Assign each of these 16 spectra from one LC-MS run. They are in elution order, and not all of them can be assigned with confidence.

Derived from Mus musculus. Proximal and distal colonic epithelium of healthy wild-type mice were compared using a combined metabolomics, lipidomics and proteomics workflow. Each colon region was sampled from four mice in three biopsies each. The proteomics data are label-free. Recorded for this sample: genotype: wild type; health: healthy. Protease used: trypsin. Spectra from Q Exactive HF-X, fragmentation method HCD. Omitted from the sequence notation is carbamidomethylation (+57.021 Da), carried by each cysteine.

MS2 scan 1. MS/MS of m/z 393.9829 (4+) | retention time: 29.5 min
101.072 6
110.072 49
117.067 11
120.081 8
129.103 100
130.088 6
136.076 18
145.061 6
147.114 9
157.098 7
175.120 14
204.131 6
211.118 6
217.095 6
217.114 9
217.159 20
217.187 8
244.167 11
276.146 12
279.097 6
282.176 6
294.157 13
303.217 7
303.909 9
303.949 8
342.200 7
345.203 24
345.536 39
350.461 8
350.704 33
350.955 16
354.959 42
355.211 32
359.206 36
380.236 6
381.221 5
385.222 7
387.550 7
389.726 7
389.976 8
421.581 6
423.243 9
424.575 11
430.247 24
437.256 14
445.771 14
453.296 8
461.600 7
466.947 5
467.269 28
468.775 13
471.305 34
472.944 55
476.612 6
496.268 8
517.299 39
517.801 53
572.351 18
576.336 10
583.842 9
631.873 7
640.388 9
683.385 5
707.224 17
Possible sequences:
- GVHLRPVNQTARPK	0.99
Order taken from the database: G1-V2, P6-V7, A11-R12
Fragment ions:
101.072	Q immonium
110.072	H immonium
129.103	a2
130.088	y1-NH3
147.114	y1
157.098	b2
244.167	y2
276.146	b3-H2O
282.176	b5^2+
294.157	b3
342.200	y6-NH3^2+
354.959	y12^4+
355.211	y12^4+ isotope
380.236	b7^2+
389.726	prec-NH3^4+
389.976	prec-NH3^4+ isotope
437.256	b8^2+
453.296	y4-H2O
471.305	y4
472.944	y12^3+
572.351	y5
583.842	y10^2+
631.873	y11-NH3^2+
640.388	y11^2+
683.385	y6-NH3

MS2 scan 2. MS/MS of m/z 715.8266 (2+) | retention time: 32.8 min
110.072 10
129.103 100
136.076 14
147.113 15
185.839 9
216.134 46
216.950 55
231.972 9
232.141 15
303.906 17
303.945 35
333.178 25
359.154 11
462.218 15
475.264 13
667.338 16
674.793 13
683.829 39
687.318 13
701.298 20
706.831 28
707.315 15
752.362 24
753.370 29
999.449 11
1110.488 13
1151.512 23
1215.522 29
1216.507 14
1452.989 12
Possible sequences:
- SKSEM(ox)NYIEGEK	0.90
Order taken from the database: S1-K2, S3-E4, M5-I8, G10-E11
Fragment ions:
129.103	y1-H2O
136.076	Y immonium
147.113	y1
216.134	b2
333.178	y3
462.218	y4
683.829	prec-CH4SO^2+
707.315	prec-NH3^2+
999.449	y8
1110.488	y9-H2O
1215.522	y10

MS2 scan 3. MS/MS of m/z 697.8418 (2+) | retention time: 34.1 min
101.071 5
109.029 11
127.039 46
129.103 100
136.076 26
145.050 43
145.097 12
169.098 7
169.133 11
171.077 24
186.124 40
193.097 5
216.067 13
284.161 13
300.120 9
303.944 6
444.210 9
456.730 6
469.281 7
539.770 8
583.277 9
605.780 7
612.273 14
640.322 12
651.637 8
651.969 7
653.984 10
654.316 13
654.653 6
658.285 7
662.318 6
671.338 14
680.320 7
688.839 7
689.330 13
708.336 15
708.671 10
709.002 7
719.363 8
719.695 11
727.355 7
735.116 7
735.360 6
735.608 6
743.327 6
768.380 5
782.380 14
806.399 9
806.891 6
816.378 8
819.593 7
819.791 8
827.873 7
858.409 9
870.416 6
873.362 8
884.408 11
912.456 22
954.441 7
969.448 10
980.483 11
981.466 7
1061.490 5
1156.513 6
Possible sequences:
- ALTNHTVYCSTK	0.90
Order taken from the database: T3-H5, T6-V7, Y8-K12
Fragment ions:
129.103	y1-H2O
136.076	Y immonium
605.780	y10^2+
658.285	y5
662.318	y11^2+
688.839	prec-H2O^2+
689.330	prec-NH3^2+
858.409	y7

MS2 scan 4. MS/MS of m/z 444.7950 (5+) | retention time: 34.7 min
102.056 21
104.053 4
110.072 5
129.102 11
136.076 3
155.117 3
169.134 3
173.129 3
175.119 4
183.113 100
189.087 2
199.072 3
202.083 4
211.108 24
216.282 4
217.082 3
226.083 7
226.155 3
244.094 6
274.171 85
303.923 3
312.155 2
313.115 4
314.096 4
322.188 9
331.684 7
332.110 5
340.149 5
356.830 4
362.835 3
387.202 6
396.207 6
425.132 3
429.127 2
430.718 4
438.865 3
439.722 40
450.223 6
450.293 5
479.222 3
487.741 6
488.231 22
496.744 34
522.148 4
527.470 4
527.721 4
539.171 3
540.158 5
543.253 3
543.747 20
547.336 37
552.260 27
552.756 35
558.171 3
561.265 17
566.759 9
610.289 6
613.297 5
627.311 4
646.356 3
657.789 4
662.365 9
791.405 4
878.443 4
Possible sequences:
- LMDHGQSHPDDKDMYSTRS	0.60
- anything else	0.40
Fragment ions:
104.053	M immonium
110.072	H immonium
136.076	Y immonium
438.865	y11^3+
450.223	y4
613.297	y5
657.789	y11^2+

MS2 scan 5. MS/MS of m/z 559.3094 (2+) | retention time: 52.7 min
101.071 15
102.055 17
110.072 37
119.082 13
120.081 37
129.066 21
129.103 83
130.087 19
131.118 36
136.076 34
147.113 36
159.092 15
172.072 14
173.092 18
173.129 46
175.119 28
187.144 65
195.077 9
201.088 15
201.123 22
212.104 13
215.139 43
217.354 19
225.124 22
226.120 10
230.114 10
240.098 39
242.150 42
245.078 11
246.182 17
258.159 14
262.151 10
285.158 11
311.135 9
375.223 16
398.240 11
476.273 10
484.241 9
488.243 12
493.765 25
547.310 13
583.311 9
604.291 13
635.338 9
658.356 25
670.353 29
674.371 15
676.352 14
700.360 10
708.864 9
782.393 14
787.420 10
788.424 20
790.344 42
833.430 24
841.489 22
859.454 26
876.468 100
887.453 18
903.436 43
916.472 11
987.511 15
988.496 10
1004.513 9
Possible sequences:
- IQSLEATVEK	0.98
Order taken from the database: I1-Q2, S3-L4, V8-E9
Fragment ions:
101.071	Q immonium
102.055	E immonium
129.103	y1-H2O
130.087	y1-NH3
147.113	y1
225.124	b2-NH3
242.150	b2
375.223	y3
476.273	y4
493.765	y9-H2O^2+
547.310	y5
676.352	y6
876.468	y8

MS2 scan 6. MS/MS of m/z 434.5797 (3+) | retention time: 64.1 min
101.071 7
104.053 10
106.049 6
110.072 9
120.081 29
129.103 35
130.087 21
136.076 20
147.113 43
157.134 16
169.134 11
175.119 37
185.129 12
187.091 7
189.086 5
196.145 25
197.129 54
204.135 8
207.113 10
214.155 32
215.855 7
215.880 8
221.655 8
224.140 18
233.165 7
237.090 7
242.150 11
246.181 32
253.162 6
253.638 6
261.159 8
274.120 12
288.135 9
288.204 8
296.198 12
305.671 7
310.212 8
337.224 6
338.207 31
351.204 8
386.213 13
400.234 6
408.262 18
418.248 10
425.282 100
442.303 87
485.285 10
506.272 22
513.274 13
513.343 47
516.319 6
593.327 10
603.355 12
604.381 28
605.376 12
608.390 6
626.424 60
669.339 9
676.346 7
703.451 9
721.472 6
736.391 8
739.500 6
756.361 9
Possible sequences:
- VRAGEPVELFGK	0.90
Order taken from the database: V1-E5, E8-L9
Fragment ions:
120.081	F immonium
129.103	y1-H2O
130.087	y1-NH3
147.113	y1
204.135	y2
305.671	b6^2+
351.204	y3
485.285	a5
513.274	b5
593.327	y5

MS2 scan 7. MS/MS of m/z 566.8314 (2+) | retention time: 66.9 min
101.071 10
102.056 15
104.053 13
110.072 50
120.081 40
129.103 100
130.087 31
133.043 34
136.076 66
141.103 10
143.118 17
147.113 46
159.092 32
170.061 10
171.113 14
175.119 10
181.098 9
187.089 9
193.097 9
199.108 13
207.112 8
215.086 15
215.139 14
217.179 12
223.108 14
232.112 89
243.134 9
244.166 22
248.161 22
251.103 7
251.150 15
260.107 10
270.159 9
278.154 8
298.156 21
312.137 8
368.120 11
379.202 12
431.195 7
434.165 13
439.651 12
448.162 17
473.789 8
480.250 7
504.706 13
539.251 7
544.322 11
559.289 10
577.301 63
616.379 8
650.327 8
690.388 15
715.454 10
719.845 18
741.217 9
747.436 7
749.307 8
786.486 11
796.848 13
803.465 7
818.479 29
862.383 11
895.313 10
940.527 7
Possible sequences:
- WKAGLYGLPK	0.99
Order taken from the database: G4-L8
Fragment ions:
129.103	y1-H2O
130.087	y1-NH3
136.076	Y immonium
147.113	y1
159.092	W immonium
244.166	y2
298.156	b2-NH3
473.789	y9^2+
747.436	y7
818.479	y8
Further peaks fit a co-eluting peptide: CVDDHMHLIPTMTK, 3+, precursor 566.60. Ions: y2 248.161, b2 260.107, y3 379.202, y4 480.250, y5 577.301, y6 690.388, y7 803.465, b7 895.313, y8 940.527

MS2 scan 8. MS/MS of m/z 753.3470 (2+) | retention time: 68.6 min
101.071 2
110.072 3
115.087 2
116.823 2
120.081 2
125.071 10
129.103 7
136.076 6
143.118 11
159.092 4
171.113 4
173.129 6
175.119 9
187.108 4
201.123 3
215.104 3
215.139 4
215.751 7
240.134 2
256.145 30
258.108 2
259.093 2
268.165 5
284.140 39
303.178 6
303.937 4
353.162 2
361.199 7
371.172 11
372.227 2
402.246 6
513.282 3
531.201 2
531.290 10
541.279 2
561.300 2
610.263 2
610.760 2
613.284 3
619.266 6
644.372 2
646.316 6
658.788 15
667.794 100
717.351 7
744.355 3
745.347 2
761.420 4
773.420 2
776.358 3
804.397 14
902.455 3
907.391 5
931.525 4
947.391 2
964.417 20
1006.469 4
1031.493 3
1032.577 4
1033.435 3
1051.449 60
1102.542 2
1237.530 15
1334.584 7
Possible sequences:
- GLPWSCSADEVQR picked at isotope +1	0.90
Order taken from the database: G1-L2, C6-S7
Fragment ions:
101.071	Q immonium
143.118	a2
159.092	W immonium
171.113	b2
175.119	y1
256.145	PW-CO internal
268.165	b3
284.140	PW internal
303.178	y2
353.162	PWS-H2O internal
371.172	PWS internal
402.246	y3
513.282	y4-H2O
531.201	PWSC internal
531.290	y4
541.279	b5
610.263	y10-H2O^2+
610.760	y10-NH3^2+
619.266	y10^2+
646.316	y5
658.788	y11-H2O^2+
667.794	y11^2+
717.351	y6
947.391	y8-NH3
964.417	y8
1033.435	y9-H2O
1051.449	y9
1237.530	y10
1334.584	y11
Further peaks fit a co-eluting peptide: DVEETGITVASVER, 2+, precursor 752.88. Ions: b2 215.104, y5 561.300, y7 761.420, y9 931.525, y10 1032.577

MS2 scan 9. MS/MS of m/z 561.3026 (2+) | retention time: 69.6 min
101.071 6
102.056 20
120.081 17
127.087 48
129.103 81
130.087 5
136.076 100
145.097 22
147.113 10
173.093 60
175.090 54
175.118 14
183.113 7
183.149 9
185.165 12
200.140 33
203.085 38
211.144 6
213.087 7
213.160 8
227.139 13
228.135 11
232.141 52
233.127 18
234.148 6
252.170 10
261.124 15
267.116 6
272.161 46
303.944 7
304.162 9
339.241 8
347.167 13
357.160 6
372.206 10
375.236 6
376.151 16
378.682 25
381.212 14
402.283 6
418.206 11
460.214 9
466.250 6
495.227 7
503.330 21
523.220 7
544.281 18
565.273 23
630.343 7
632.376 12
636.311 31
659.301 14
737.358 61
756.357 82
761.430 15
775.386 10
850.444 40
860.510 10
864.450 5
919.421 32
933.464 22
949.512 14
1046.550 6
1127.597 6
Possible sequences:
- TLGLTVNM(ox)TR	0.90
Order taken from the database: T1-G3, V6-T9
Fragment ions:
175.118	y1
272.161	b3
636.311	y5
737.358	y6
850.444	y7
Further peaks fit a co-eluting peptide: AMYPDYFSK, 2+, precursor 561.25. Ions: y1 147.113, b2 203.085, y3 381.212, y5 659.301, y6 756.357, y7 919.421

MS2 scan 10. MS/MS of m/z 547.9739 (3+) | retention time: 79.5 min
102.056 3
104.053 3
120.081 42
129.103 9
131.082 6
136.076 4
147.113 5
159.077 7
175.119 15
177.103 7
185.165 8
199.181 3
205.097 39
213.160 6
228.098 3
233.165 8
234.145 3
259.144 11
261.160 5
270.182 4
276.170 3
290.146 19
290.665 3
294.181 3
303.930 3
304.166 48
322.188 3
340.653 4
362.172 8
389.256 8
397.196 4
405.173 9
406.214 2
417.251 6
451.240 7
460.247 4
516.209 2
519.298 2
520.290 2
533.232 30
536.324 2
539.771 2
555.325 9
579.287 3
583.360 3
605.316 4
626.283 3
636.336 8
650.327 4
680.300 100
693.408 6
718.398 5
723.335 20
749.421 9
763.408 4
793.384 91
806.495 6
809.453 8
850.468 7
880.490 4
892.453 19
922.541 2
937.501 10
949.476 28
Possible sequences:
- KAPWPLILPGCPHR	0.90
Order taken from the database: K1-P5, G10-H13
Fragment ions:
175.119	y1
290.665	b5^2+
362.172	y6^2+
626.283	y5
693.408	b6
723.335	y6
806.495	b7
Further peaks fit a co-eluting peptide: FGVLFQDDR, 2+, precursor 548.78. Ions: b2 205.097, y2 290.146, b3 304.166, y3 405.173, b4 417.251, y4 533.232, y5 680.300, y6 793.384, y7 892.453, y8 949.476

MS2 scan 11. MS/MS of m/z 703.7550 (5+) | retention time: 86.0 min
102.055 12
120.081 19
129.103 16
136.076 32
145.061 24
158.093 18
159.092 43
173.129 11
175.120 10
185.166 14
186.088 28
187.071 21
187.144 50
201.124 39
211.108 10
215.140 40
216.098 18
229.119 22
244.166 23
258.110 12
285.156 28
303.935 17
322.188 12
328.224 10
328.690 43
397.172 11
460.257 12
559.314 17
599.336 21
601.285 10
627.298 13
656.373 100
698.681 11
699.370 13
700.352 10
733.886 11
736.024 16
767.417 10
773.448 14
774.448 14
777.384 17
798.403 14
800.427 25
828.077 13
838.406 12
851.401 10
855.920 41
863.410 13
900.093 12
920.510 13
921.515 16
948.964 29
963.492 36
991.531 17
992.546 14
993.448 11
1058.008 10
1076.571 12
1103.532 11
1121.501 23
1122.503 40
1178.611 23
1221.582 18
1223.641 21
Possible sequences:
- TLLASVGASCHSNHEDRPSPVLLSCGIPVDVAR	0.60
- anything else	0.40
Fragment ions:
102.055	E immonium
158.093	y1-NH3
175.120	y1
187.144	a2
215.140	b2
328.224	b3
328.690	y6^2+
460.257	y4
656.373	y6
700.352	prec-NH3^5+
Further peaks fit a co-eluting peptide: SGAWDESGVFIYTTSNHIK, 3+, precursor 704.68. Ions: b2 145.061, b3 216.098, y7 800.427, y8 963.492, y9 1076.571, y10 1223.641

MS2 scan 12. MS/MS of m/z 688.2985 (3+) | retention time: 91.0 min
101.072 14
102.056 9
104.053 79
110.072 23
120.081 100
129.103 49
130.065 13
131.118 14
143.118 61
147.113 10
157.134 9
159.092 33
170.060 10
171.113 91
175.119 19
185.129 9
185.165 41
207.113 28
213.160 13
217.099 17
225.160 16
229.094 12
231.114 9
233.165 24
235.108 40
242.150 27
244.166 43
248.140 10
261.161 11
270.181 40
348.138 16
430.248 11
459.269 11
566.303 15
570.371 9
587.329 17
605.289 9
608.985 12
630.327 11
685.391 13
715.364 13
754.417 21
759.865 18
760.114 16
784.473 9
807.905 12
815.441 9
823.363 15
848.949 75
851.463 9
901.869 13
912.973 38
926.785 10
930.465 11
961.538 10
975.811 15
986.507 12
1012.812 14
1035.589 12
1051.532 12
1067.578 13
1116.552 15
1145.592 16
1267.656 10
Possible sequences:
- IFAYDHCFWSMDESVR	0.90
Order taken from the database: I1-F2, A3-W9, S10-M11, D12-V15
Fragment ions:
102.056	E immonium
104.053	M immonium
110.072	H immonium
120.081	F immonium
159.092	W immonium
175.119	y1
233.165	a2
261.161	b2
605.289	y5
823.363	y7
901.869	y14^2+
Further peaks fit a co-eluting peptide: VAVIQFSEDSKMEFPLNAHFSKDEVQNAVR, 5+, precursor 687.95. Ions: b2 171.113, b3 270.181, y4 459.269, y5 587.329, y7 815.441, y8 930.465, y10 1145.592

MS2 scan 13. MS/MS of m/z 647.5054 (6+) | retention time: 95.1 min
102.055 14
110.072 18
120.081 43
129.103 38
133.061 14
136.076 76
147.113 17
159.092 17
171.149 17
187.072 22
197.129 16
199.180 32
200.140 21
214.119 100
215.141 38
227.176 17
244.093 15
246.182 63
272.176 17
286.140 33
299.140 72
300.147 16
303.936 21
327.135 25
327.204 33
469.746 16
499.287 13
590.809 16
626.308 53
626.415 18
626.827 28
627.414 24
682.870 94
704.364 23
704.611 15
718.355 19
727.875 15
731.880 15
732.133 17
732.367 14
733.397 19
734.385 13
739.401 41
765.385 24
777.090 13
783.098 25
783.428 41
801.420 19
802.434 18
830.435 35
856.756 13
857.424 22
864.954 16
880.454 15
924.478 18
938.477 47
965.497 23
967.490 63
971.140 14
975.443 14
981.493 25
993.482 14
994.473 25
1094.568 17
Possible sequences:
- VNIIGEVVDQGSTDLKIDHTGFSPHAAIYSTRPDVK	0.60
- anything else	0.40
Fragment ions:
102.055	E immonium
110.072	H immonium
120.081	F immonium
129.103	y1-H2O
136.076	Y immonium
147.113	y1
214.119	b2
246.182	y2
286.140	GEV internal
327.204	b3
802.434	y7
938.477	y26^3+
965.497	y8

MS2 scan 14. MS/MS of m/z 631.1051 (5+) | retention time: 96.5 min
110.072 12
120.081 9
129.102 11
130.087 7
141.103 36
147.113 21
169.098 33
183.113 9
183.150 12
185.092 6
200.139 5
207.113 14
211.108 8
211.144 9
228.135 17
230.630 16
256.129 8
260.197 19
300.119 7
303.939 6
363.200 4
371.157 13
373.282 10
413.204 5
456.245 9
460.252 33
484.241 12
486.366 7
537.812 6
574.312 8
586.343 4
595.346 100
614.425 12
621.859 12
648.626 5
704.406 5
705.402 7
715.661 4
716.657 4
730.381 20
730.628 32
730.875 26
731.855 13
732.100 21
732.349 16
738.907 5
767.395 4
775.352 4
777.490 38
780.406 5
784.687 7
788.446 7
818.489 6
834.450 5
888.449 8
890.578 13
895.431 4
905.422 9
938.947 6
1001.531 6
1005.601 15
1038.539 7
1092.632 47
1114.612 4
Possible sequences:
- INPLFGHLDMHSGGQSGPMHGFGFGLPTSR	0.90
Order taken from the database: I1-N2, P3-L4, F5-D9, M10-H11, G13-H20, G21-F22, G23-L26, T28-R30
Fragment ions:
110.072	H immonium
120.081	F immonium
200.139	a2
211.108	b2-NH3
228.135	b2
230.630	y4^2+
363.200	y3
460.252	y4
715.661	y21^3+
834.450	y8
895.431	y18^2+
905.422	y26^3+
938.947	y19^2+
1038.539	y10
Further peaks fit a co-eluting peptide: APSDLYQIILK, 2+, precursor 630.86. Ions: y1 147.113, b2 169.098, b3 256.129, y2 260.197, b4 371.157, y3 373.282, b5 484.241, y4 486.366, y5 614.425, y6 777.490, b8 888.449, y7 890.578, b9 1001.531, y8 1005.601, y9 1092.632, b10 1114.612

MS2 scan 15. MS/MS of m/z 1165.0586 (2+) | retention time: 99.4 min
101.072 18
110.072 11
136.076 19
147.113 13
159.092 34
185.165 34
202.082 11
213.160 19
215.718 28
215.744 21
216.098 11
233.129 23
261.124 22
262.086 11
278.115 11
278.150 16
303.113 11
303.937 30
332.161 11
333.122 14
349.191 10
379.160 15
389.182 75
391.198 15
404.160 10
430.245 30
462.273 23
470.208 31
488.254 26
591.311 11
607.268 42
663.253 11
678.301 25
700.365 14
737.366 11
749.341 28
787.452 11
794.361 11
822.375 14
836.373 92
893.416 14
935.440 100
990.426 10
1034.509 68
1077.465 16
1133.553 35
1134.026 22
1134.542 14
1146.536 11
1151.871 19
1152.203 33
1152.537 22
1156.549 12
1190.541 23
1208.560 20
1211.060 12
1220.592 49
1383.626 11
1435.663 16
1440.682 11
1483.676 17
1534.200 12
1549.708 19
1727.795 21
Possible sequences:
- ANCPHIVQFGSTDDPFLPWK	0.50
- LDSSAQFGYYFRVTCKEEK picked at isotope +1	0.10
- anything else	0.40
Fragment ions, assuming the first:
101.072	Q immonium
110.072	H immonium
147.113	y1
159.092	W immonium
430.245	y3
787.452	y6
1156.549	prec-NH3^2+

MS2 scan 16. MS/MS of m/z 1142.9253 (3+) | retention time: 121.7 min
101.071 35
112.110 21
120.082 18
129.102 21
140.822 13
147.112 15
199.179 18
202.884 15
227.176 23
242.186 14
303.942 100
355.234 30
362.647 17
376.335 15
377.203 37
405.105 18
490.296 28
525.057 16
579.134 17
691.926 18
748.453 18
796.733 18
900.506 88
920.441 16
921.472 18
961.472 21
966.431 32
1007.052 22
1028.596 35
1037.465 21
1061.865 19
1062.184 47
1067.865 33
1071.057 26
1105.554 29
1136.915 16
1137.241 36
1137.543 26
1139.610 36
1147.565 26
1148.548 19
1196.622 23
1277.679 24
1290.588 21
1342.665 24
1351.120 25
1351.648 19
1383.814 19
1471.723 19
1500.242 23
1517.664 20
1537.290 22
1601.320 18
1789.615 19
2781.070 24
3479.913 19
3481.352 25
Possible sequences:
- ILQMEEEYIHQLCEDIIQLKPDVVITEK	0.90
Order taken from the database: M4-E7, Y8-I9, H10-Q11, L12-D15, I17-L19, P21-V24, T26-E27
Fragment ions:
101.071	Q immonium
129.102	y1-H2O
147.112	y1
199.179	a2
227.176	b2
355.234	b3
377.203	y3
405.105	CED internal
490.296	y4
691.926	y12^2+
748.453	y13^2+
900.506	y8
966.431	b15^2+
1007.052	y17^2+
1028.596	y9
1136.915	prec-H2O^3+
1137.241	prec-NH3^3+
1139.610	y19^2+
1277.679	y21^2+